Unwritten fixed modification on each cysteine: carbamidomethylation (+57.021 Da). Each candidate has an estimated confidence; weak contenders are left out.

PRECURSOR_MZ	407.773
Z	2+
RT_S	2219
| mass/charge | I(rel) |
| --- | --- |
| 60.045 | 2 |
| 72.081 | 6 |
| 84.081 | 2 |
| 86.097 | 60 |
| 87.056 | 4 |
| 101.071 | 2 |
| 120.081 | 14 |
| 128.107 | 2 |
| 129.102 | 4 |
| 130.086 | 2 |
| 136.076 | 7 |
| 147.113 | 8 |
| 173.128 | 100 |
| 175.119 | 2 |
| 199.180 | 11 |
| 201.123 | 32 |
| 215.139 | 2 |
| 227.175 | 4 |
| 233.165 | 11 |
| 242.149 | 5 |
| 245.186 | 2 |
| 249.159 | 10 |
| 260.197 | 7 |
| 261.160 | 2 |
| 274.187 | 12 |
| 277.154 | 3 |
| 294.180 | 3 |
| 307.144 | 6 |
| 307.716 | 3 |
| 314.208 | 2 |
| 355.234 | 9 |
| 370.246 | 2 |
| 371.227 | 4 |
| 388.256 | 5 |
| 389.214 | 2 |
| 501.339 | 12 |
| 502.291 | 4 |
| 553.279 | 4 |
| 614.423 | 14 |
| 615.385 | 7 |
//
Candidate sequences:
1. SLIIQIK (prob. 0.80)
2. SIIIQIK (prob. 0.10)
3. SLLLQIK (prob. 0.10)
Ions assigned, taking the likeliest candidate: a1 at 60.045, Imm-K-NH3 at 84.081, Imm-L/I at 86.097, Imm-Q at 101.071, y1-H2O at 129.102, y1-NH3 at 130.086, y1 at 147.113, a2 at 173.128, internal LI-CO at 199.180, b2 at 201.123, internal LI at 227.175, internal IQ at 242.149, y2 at 260.197, y5(2+) at 307.716, b3 at 314.208, internal IIQ at 355.234, y3-H2O at 370.246, y3-NH3 at 371.227, y3 at 388.256, y4 at 501.339, y5 at 614.423

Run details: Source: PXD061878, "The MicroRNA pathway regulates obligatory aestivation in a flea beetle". Source organism: Psylliodes chrysocephalus. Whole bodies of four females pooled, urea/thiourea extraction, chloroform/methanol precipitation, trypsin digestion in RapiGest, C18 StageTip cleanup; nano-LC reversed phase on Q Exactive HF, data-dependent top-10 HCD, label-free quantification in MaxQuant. Recorded for this sample: material: whole body, adult females (pool of 4). Cleavage enzyme: trypsin. Fragmentation: HCD.